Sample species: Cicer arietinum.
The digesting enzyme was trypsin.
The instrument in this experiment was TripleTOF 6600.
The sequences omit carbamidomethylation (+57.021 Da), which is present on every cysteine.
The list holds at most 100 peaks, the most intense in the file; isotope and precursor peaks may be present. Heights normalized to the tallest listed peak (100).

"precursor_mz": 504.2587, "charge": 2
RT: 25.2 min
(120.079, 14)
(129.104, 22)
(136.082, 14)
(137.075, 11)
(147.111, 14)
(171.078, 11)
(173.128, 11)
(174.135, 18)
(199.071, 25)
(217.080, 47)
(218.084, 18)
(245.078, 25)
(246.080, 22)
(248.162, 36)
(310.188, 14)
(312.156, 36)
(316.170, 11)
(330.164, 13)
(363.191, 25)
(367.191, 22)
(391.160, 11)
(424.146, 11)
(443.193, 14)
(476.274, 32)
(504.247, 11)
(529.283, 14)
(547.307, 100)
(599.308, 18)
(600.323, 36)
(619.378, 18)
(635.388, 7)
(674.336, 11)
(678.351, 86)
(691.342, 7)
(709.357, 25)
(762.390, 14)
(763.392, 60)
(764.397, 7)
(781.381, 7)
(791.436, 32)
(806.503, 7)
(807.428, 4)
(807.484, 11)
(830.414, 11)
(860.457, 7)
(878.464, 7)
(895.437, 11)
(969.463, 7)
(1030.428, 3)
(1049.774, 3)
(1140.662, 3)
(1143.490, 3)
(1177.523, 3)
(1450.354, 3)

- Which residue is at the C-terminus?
  Lysine, written K.

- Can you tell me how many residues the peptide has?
  The peptide is 9 residues long.

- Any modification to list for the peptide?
  No, there is none to report.

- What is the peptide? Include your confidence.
  ESLMALDTK
Certainty: near certain

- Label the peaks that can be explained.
  129.10 = y1-H2O; 147.11 = y1; 199.07 = b2-H2O; 217.08 = b2; 218.08 = b2 13C; 248.16 = y2; 312.16 = b3-H2O; 316.17 = int. LMA; 330.16 = b3; 363.19 = y3; 443.19 = b4-H2O; 476.27 = y4; 547.31 = y5; 678.35 = y6; 791.44 = y7; 860.46 = y8-H2O; 878.46 = y8

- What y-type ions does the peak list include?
  y1, y2, y3, y4, y5, y6, y7 and y8.

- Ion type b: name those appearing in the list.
  b2 and b3.